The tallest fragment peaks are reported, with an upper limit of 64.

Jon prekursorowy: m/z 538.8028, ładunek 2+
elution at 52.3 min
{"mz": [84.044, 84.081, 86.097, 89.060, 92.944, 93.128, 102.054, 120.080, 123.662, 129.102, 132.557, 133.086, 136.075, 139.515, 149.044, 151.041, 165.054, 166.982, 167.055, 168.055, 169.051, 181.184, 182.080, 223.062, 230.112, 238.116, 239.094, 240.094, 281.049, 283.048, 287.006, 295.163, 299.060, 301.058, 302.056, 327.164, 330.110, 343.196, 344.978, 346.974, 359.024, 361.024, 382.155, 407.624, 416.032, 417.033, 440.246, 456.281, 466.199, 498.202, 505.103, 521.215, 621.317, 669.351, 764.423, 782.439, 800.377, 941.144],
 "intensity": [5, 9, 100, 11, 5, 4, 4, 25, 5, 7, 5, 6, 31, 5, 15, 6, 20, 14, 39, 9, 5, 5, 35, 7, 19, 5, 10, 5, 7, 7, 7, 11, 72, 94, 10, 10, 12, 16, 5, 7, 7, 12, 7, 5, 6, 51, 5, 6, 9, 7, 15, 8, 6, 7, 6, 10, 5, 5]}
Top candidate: TQIIPGTALY
Confidence: 0.99
Molecular formula: C50H81N11O15 | Mass error: -0.3 ppm | Matched intensity: 31% | Bonds covered: 5 of 9 | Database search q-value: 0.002 | Observed mass: 1075.591 Da
Assigned peaks: 84.044 = Q-NH3 immonium; 86.097 = L/I immonium; 136.075 = Y immonium; 182.080 = y1; 230.112 = b2; 295.163 = y2; 327.164 = internal PGTA; 343.196 = b3; 440.246 = internal PGTAL; 456.281 = b4; 621.317 = y6; 764.423 = b8-H2O; 782.439 = b8

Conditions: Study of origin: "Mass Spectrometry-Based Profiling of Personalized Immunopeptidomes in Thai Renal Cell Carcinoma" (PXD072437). The sample originates from Homo sapiens. The sample: material: kidney tumour tissue; clinical group: renal cell carcinoma; extract: HLA class I immunopeptides (W6/32 immunoprecipitation); fraction: 4. The experiment did not involve protease digestion of the sample. The instrument used was Q Exactive HF.